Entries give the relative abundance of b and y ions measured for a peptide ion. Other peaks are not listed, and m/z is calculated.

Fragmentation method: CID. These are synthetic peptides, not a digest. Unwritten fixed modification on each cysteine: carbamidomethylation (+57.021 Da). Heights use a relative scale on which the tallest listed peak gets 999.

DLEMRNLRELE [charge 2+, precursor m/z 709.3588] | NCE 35
229.1183 20 b2
261.1445 20 y2
358.1609 30 b3
387.2112 10 y6++
465.2618 10 y7++
514.7689 110 b8++
530.7820 769 y8++
546.2882 50 y4
579.2902 280 b9++
595.3033 50 y9++
635.8323 180 b10++
645.3025 140 b5
651.8453 999 y10++
659.3723 60 y5
759.3454 30 b6
773.4152 110 y6
872.4294 50 b7
1028.5305 10 b8
1157.5731 30 b9
1270.6572 10 b10

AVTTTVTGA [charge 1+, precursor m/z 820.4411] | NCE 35
272.1605 36 b3
347.1925 36 y4
373.2082 36 b4
448.2402 107 y5
474.2558 285 b5
549.2878 143 y6
573.3243 999 b6
650.3356 268 y7
674.3719 714 b7
731.3934 375 b8
749.4039 18 y8

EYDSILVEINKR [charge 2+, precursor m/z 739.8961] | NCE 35
293.1132 10 b2
303.2139 20 y2
408.1401 40 b3
417.2568 100 y3
436.2716 60 y7++
492.8137 60 y8++
495.1722 40 b4
530.3409 240 y4
536.3297 290 y9++
593.8431 180 y10++
608.2562 110 b5
652.8403 140 b11++
659.3835 689 y5
675.3748 190 y11++
721.3403 270 b6
758.4519 639 y6
820.4087 40 b7
871.5359 999 y7
949.4513 30 b8
984.6201 110 y8
1062.5354 20 b9
1071.6521 130 y9
1186.6790 80 y10
1304.6732 40 b11

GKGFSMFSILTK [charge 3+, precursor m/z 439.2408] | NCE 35
147.1128 48 y1
186.1237 97 b2
237.6679 48 y4++
239.1264 16 b5++
243.1452 32 b3
248.1605 97 y2
281.1840 242 y5++
304.6467 403 b6++
354.7182 838 y6++
361.2445 387 y3
378.1809 258 b7++
390.2136 64 b4
420.2384 999 y7++
421.6969 580 b8++
463.7544 32 y8++
474.3286 145 y4
477.2456 97 b5
478.2390 177 b9++
534.7809 210 b10++
537.2886 32 y9++
561.3607 774 y5
565.7994 32 y10++
585.3048 97 b11++
608.2861 403 b6
629.8469 258 y11++
708.4291 580 y6
755.3545 97 b7
842.3865 32 b8

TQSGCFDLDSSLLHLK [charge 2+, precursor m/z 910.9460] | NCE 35
317.1456 20 b3
397.2558 220 y3
510.3398 150 y4
534.1977 40 b5
570.8166 20 y10++
623.4239 110 y5
644.3508 30 y11++
681.2661 70 b6
710.4559 260 y6
724.3661 50 y12++
752.8768 250 y13++
781.3512 100 b14++
796.2930 999 b7
797.4880 599 y7
837.8932 120 b15++
860.4222 40 y15++
1024.4041 220 b9
1025.5990 420 y9
1111.4360 30 b10
1140.6259 340 y10
1198.4681 10 b11
1287.6943 350 y11
1311.5521 30 b12
1424.6362 80 b13
1447.7250 100 y12
1504.7465 190 y13
1561.6952 100 b14
1591.7784 280 y14
1674.7792 110 b15

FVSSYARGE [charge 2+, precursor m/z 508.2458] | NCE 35
205.0819 10 y2
216.6137 30 y4++
247.1441 250 b2
334.1761 40 b3
361.1830 40 y3
385.1774 40 y7++
421.2082 20 b4
432.2201 150 y4
434.7116 20 y8++
584.2715 40 b5
595.2834 80 y5
655.3086 20 b6
682.3155 90 y6
769.3475 999 y7
811.4097 30 b7
868.4159 20 y8

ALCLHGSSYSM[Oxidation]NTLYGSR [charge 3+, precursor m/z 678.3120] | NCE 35
262.1510 40 y2
298.1635 20 y5++
319.1725 280 y3
345.1591 40 b3
348.6874 30 y6++
370.1814 10 b7++
405.7089 40 y7++
413.6974 20 b8++
458.2432 40 b4
479.2266 60 y8++
482.2358 999 y4
495.2291 70 b9++
522.7426 190 y9++
538.7451 80 b10++
595.3021 699 b5
604.2742 110 y10++
612.2628 170 b11++
647.7902 90 y11++
652.3235 30 b6
669.2843 360 b12++
691.3063 20 y12++
696.3675 220 y6
719.8170 689 y13++
739.3556 90 b7
776.3502 519 b14++
788.3464 50 y14++
810.4105 260 y7
826.3876 90 b8
844.8885 40 y15++
857.8818 260 b15++
886.3925 80 b16++
924.9038 140 y16++
929.9086 30 b17++
957.4459 60 y8
981.4459 20 y17++
989.4509 200 b9
1044.4779 110 y9
1076.4829 80 b10
1223.5183 30 b11
1337.5613 20 b12

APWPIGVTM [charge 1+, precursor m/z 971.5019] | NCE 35
355.1765 70 b3
452.2292 30 b4
520.2800 20 y5
565.3133 80 b5
617.3327 999 y6
622.3348 140 b6
721.4032 709 b7
803.4120 609 y7
822.4509 210 b8
900.4648 40 y8

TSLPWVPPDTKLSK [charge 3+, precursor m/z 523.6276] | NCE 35
189.0870 30 b2
288.6894 20 y5++
302.1711 30 b3
443.2556 160 y8++
492.7899 20 y9++
585.3031 30 b5
634.3559 999 y11++
684.3715 50 b6
691.3985 280 y6
734.4139 30 y13++
788.4512 20 y7
885.5040 50 y8

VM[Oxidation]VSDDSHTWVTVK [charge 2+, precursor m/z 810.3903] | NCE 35
246.1812 33 y2
247.1111 83 b2
346.1795 100 b3
347.2289 283 y3
433.2115 50 b4
446.2973 166 y4
479.2613 50 y8++
494.7057 17 b9++
536.7747 17 y9++
548.2385 67 b5
587.7453 50 b10++
594.2882 50 y10++
632.3766 200 y5
637.2795 133 b11++
663.2654 416 b6
687.3384 999 y12++
733.4243 233 y6
737.3376 117 b13++
750.2974 83 b7
760.8561 516 y13++
870.4832 150 y7
887.3564 117 b8
957.5153 383 y8
988.4041 183 b9
1072.5422 283 y9
1174.4834 150 b10
1187.5691 283 y10
1273.5518 400 b11
1274.6012 716 y11
1373.6696 566 y12
1374.5995 366 b12
1473.6678 100 b13